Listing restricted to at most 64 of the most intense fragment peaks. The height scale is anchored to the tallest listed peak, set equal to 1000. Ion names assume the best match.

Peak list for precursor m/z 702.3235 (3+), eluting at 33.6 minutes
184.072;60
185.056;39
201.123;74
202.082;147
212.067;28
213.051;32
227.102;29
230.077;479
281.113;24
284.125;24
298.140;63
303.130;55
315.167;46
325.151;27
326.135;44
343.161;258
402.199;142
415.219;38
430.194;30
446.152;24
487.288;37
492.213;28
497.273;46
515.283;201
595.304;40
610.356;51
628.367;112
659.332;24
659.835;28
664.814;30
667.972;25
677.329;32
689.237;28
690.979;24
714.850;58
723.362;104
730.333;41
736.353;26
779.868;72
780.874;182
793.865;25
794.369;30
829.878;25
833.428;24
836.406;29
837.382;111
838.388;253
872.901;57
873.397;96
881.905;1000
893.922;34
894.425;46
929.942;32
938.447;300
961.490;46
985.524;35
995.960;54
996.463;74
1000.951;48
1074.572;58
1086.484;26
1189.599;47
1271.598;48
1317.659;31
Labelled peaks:
492.213  y(5)
677.329  y(7)
833.428  y(8)
961.490  y(9)
1074.572  y(10)
1189.599  y(11)
595.304  y(11)++
1317.659  y(12)
659.332  y(12)++
723.362  y(13)++
780.874  y(14)++
838.388  y(15)++
881.905  y(16)++
938.447  y(17)++
995.960  y(18)++
230.077  b(2)
343.161  b(3)
430.194  b(4)
714.850  y(13)-NH3++
829.878  y(15)-NH3++
872.901  y(16)-H2O++
873.397  y(16)-NH3++
929.942  y(17)-NH3++
212.067  b(2)-H2O
213.051  b(2)-NH3
325.151  b(3)-H2O
326.135  b(3)-NH3
202.082  a(2)
315.167  a(3)
402.199  a(4)
201.123  IS internal
446.152  SDDQ internal
659.835  y(12)++ isotope
996.463  y(18)++ isotope
Ranked matches:
1) NDISDDQQDIQRGKGMVDA	99%
Mass error: -0.2 ppm | Matched intensity: 73%

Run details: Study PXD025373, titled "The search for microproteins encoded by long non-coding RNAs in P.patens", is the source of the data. The sample is from Physcomitrium patens. Sample details: material: gametophore; extract: endogenous peptides. Protease: none. Fragmentation: HCD; instrument: Q Exactive HF.